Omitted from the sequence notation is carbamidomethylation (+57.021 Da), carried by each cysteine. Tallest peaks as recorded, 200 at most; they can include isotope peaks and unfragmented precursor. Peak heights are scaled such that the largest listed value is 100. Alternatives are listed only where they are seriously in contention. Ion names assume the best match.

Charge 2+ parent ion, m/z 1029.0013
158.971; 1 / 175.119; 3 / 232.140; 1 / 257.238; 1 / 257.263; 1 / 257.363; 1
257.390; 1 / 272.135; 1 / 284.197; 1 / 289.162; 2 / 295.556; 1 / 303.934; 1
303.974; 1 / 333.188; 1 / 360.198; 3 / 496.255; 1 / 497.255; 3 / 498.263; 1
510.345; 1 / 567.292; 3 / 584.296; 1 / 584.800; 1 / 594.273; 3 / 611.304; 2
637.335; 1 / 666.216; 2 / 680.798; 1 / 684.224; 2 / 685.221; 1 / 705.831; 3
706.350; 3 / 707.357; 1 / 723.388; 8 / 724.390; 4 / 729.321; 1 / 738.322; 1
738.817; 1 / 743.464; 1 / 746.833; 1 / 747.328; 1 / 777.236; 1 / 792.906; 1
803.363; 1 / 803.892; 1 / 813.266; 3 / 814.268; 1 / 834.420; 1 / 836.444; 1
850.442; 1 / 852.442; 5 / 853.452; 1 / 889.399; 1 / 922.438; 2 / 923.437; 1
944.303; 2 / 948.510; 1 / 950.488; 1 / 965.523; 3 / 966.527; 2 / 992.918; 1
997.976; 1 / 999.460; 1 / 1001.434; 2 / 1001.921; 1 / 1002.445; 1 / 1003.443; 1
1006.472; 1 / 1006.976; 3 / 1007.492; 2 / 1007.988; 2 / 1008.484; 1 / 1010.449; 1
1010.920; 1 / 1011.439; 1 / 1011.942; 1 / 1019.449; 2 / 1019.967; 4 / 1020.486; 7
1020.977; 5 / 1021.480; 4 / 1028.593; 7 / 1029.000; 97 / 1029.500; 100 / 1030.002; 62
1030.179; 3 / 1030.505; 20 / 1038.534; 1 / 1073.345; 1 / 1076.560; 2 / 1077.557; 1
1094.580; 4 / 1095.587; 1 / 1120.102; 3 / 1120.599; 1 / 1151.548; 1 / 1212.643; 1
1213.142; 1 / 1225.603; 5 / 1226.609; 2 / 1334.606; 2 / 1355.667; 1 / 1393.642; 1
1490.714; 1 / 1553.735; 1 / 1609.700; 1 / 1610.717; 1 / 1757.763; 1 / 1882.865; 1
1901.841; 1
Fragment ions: p++ isotope at 1029.500; p++ at 1029.000; p++ 2nd isotope at 1030.002; p++ 3rd isotope at 1030.505; y6+ at 723.388; p-NH3++ at 1020.486; y6+ isotope at 724.390; y1+ at 175.119; y5+ at 567.292; y12++ at 705.831; b12+ at 1334.606; y8-NH3+ at 922.438; y10++ at 584.296; y14-NH3+ at 1609.700; b3+ at 284.197; y9+ at 1038.534; y8-NH3+ isotope at 923.437; b17+ at 1882.865; y10++ isotope at 584.800; y12-NH3+ at 1393.642; y4+ at 496.255; b13+ at 1490.714; y14-NH3+ isotope at 1610.717; y3+ at 333.188; y2+ at 232.140
Top candidate: IGIFSENEEVTDRAYTGR, probability 99%
Chemical formula: C88H137N25O32; Precursor mass error: +0.9 ppm; Share of listed intensity explained: 70%; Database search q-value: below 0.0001; Protein's organism: Mus musculus; Precursor neutral mass: 2055.988 Da; Residues whose order the peaks leave open: I1-I3, F4-E6, N7-E8, V10-D12

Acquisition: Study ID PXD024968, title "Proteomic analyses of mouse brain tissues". The origin of the sample is Mus musculus. Digested with trypsin. Data were collected with HCD fragmentation on Q Exactive HF.